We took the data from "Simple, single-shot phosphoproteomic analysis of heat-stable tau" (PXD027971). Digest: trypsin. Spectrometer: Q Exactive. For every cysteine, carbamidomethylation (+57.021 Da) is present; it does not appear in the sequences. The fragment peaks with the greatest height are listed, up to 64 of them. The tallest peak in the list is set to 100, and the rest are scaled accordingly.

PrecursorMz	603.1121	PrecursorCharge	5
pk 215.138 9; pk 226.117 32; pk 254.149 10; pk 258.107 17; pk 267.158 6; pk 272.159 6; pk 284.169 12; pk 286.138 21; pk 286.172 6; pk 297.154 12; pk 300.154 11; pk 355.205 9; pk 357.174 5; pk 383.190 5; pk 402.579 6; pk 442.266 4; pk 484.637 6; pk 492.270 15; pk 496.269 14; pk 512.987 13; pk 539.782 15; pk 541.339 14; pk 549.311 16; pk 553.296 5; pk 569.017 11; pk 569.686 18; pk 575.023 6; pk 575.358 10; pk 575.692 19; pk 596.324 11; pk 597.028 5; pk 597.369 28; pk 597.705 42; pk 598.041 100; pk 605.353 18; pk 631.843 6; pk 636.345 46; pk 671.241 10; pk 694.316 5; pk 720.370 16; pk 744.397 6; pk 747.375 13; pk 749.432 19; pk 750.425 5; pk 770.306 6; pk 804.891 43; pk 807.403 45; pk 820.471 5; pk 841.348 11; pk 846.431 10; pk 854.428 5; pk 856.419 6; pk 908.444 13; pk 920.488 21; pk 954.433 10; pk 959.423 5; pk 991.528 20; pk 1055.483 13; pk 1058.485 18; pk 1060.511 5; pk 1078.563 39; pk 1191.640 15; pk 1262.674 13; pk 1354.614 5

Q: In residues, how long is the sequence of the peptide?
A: The peptide is 29 residues long.

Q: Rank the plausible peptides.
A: VADALTLAVGHVDDM[Oxidation]PQALSALSDLHAHK [secure]

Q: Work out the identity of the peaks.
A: 254.149 internal-ALS-H2O; 258.107 internal-ADA; 272.159 internal-ALS; 284.169 y(2); 286.138 b(3); 286.172 internal-ALT; 297.154 internal-PQA; 300.154 internal-DAL; 355.205 y(3); 357.174 b(4); 492.270 y(4); 496.269 y(9)++; 539.782 y(10)++; 553.296 b(6)-H2O; 596.324 y(11)++; 605.353 y(5); 631.843 b(13)++; 720.370 y(6); 744.397 y(14)++; 807.403 y(7); 920.488 y(8); 991.528 y(9); 1078.563 y(10); 1191.640 y(11); 1262.674 b(13)